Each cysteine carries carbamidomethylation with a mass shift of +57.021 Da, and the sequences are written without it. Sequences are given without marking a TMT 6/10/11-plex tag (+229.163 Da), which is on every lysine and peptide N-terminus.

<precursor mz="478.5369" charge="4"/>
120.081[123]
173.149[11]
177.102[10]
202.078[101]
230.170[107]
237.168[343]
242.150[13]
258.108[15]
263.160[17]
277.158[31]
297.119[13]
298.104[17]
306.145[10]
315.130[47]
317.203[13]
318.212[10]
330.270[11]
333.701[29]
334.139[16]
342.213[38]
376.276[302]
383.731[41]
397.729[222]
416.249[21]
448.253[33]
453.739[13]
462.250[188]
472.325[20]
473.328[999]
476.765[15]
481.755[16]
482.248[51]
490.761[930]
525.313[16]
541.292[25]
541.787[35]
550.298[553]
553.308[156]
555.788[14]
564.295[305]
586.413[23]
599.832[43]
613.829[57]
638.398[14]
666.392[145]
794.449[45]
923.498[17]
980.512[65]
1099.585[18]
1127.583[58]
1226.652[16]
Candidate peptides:
  WHLQEGFVVIPK, probability 99%
Chemical formula: C87[13C]8H145N19[15N]2O20
Theoretical neutral mass: 1910.1184 Da
Bond coverage: 11 of 11
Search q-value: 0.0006
Ions assigned:
m/z 473.328: y2+
m/z 490.761: b6++
m/z 237.168: y2++
m/z 564.295: b7++
m/z 376.276: y1+
m/z 397.729: b4++
m/z 462.250: b5++
m/z 553.308: b2+
m/z 666.392: b3+
m/z 120.081: immonium F
m/z 230.170: intact tag
m/z 980.512: b6+
m/z 1127.583: b7+
m/z 613.829: b8++
m/z 482.248: b6-NH3++
m/z 315.130: int(QEG)
m/z 794.449: b4+
m/z 277.158: b2++
m/z 333.701: b3++
m/z 586.413: y3+
m/z 416.249: b1+
m/z 1099.585: a7+
m/z 923.498: b5+
m/z 525.313: a2+
m/z 1226.652: b8+
m/z 481.755: b6-H2O++
m/z 334.139: int(EGF)
m/z 258.108: int(QE)
m/z 638.398: a3+
m/z 297.119: int(QEG-H2O)
m/z 242.150: int(LQ)
m/z 453.739: b5-NH3++

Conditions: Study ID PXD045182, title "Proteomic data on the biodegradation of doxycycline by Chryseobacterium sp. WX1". Sample source (organism): Chryseobacterium sp. P567. Sample conditions: strain: WX1; material: cells; time: 24 h; medium: doxycycline degradation medium. Peptides were produced with trypsin as the protease. Fragmentation was carried out by HCD, with Orbitrap Exploris 480 as the instrument.